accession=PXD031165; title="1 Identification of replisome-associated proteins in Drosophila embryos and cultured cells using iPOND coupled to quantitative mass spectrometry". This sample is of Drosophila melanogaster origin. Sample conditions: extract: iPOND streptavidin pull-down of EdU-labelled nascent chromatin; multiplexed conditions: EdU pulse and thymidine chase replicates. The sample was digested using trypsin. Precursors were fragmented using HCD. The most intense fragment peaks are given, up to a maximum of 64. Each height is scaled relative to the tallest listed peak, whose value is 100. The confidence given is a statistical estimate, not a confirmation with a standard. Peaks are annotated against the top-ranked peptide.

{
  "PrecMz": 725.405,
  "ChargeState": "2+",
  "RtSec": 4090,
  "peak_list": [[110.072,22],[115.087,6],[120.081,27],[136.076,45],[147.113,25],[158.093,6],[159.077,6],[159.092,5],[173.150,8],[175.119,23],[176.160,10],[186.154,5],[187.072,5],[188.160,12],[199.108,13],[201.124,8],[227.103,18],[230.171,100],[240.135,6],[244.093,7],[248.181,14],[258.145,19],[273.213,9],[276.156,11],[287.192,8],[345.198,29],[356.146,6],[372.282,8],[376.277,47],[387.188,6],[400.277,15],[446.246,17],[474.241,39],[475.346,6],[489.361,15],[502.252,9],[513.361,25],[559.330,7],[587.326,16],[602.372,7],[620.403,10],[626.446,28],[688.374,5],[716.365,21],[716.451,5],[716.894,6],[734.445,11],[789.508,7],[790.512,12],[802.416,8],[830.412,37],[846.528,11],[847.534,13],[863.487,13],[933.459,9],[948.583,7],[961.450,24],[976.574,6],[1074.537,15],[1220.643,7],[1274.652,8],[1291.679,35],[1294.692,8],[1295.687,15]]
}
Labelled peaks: 376.277 y1 +K[+229.1629], 489.361 y2 +I, 620.403 y3 +M, 734.445 y4 +N, 863.487 y5 +E, 976.574 y6 +I, 345.198 b1 +[+229.1629]-D, 474.241 b2 +E, 587.326 b3 +I, 716.365 b4 +E, 830.412 b5 +N, 961.450 b6 +M, 1074.537 b7 +I, 446.246 a2, 559.330 a3, 688.374 a4, 802.416 a5, 933.459 a6, 716.894 parent-NH3^2, 230.171 intact tag
Sequence: [+229.1629]-DEIENMIK[+229.1629], 99%
Molecular formula: C57[13C]8H110N12[15N]2O20S; Theoretical neutral mass: 1448.7951 Da; Share of listed intensity explained: 44%; Bond coverage: 7 of 7; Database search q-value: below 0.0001; Observed mass: 1448.795 Da; Order not fixed by the main ion series: none